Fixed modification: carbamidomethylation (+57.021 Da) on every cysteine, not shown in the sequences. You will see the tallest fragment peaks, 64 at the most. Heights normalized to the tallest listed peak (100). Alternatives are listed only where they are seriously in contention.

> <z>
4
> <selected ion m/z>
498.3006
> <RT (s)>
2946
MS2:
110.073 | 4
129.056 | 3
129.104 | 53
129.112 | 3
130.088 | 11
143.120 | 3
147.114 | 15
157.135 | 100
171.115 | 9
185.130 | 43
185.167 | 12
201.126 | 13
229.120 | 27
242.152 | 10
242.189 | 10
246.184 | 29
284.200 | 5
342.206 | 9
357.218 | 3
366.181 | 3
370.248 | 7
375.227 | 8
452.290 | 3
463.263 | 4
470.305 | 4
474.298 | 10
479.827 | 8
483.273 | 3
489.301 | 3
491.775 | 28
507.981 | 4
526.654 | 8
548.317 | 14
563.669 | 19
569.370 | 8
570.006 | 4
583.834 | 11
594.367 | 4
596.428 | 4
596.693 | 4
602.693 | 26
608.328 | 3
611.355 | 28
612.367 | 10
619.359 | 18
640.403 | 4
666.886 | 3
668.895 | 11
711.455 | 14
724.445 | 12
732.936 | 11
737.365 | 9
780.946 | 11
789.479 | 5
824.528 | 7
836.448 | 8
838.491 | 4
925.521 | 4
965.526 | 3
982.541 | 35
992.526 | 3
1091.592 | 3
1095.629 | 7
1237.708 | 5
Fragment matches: y1 +K (147.114) | y2 +V (246.184) | y3 +E (375.227) | y4 +V (474.298) | y5 +H (611.355) | y6 +L (724.445) | y6³⁺ (242.152) | y7 +N (838.491) | y8 +S (925.521) | y8²⁺ (463.263) | y9 +G (982.541) | y9²⁺ (491.775) | y10 +L (1095.629) | y10²⁺ (548.317) | y11²⁺ +A (583.834) | y12 +A (1237.708) | y12²⁺ (619.359) | y13²⁺ +V (668.895) | y14²⁺ +K (732.936) | y15²⁺ +L (789.479) | y15³⁺ (526.654) | y17³⁺ +VE (602.693) | b2 +AL (185.130) | b3 +V (284.200) | b8 (824.528) | y1-H2O (129.104) | y1-NH3 (130.088) | y3-H2O (357.218) | y9-NH3 (965.526) | a2 (157.135) | internal VA-CO (143.120) | internal VA (171.115) | internal VE-CO (201.126) | internal VE (229.120) | internal LK (242.189) | internal LVE (342.206) | internal HVE (366.181) | internal KVAA (370.248) | internal VELK (470.305) | H immonium (110.073)
Candidate sequences:
#1 ALVELKVAALGSNLHVEVK [99%]
Mods: none
Elemental formula: C90H156N24O26
Theoretical neutral mass: 1989.1623 Da
Error: +5.5 ppm
Intensity explained: 81%
Bond coverage: 17 of 18
Source protein: Butyrophilin subfamily 3 member A2 (BTN3A2, P78410)
Protein's organism: Homo sapiens
Observed mass: 1989.173 Da
Order taken from the database: A1-L2

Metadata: The sample was obtained from Homo sapiens. Digestion: trypsin. Fragmentation by HCD.